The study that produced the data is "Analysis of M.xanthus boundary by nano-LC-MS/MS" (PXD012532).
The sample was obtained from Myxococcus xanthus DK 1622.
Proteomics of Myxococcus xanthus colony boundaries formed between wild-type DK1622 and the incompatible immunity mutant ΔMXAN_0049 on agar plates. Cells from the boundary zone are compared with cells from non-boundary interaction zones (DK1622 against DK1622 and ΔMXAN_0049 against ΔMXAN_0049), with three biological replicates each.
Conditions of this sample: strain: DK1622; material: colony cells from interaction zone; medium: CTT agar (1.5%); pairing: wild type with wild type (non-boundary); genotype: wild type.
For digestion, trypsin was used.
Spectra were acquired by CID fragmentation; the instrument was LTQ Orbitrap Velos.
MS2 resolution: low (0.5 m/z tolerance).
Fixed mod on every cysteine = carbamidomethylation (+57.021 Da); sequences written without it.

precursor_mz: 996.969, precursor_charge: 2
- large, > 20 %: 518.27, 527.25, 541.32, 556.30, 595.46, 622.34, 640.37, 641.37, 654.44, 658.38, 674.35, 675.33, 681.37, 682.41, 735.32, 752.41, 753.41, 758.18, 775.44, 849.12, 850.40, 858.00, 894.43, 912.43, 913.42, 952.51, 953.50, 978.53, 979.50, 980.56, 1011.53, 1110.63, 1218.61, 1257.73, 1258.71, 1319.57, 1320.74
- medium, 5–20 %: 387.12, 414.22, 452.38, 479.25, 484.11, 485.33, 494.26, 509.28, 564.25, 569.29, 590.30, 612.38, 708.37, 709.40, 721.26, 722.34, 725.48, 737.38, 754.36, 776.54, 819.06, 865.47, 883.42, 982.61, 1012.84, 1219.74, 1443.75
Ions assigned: y6 674.35; y7 +T 775.44; y8 +H 912.43; y9 +V 1011.53; y10 +V 1110.63; y11 +F 1257.73; y13 +GE 1443.75; y14++ +A 758.18; y16++ +AE 858.00; b4 479.25; b8 883.42; b11 +VVH 1218.61; b12 +T 1319.57; a7 708.37; y6 iso1 675.33; y7 iso1 776.54; y8 iso1 913.42; b11 iso1 1219.74; y11 iso1 1258.71; b12 iso1 1320.74
Shortlist:
- YDAEAGEFVVHTPTETAR	0.99
PTMs: none
Formula: C87H129N23O31
Explained intensity: 38%
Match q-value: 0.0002
Protein match: acyl-CoA oxidase (MXAN_6432, Q1CYG7)
Location: 191-208
Residues whose order the peaks leave open: Y1-D2, A3-E4, G6-E7, P13-R18